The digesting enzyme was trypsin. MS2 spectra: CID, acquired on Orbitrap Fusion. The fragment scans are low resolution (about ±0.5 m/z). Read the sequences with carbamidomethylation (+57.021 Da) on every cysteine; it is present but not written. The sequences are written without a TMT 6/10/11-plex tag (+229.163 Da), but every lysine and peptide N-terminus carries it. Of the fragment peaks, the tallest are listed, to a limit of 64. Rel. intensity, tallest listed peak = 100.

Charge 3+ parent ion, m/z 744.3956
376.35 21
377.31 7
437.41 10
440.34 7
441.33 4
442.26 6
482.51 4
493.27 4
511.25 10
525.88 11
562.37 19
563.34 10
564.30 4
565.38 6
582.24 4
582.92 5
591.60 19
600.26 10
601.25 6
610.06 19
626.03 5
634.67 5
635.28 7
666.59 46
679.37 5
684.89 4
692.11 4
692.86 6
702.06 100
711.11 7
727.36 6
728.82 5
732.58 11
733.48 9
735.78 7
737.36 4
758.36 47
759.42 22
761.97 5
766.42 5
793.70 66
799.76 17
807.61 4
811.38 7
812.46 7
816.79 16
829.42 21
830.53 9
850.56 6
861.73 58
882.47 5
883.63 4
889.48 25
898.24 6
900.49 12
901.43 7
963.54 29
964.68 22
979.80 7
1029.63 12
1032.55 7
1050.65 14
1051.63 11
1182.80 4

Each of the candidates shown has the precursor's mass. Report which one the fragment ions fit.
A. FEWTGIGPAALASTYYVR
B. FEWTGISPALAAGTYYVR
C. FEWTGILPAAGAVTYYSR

The answer is FEWTGISPALAAGTYYVR, option B. b and y ions matched: 8 for A, 13 for B and 6 for C.

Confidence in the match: 0.99
Ion assignments:
437.41  y3
525.88  b7²⁺
591.60  y11²⁺
600.26  y4
610.06  b9²⁺
666.59  b10²⁺
692.86  b11-H2O²⁺
702.06  b11²⁺
758.36  y6
759.42  y6 iso1
816.79  b14²⁺
829.42  y7
830.53  y7 iso1
850.56  b5
882.47  y8-H2O
900.49  y8
901.43  y8 iso1
963.54  b6
964.68  b6 iso1
1032.55  b7-H2O
1050.65  b7
1051.63  b7 iso1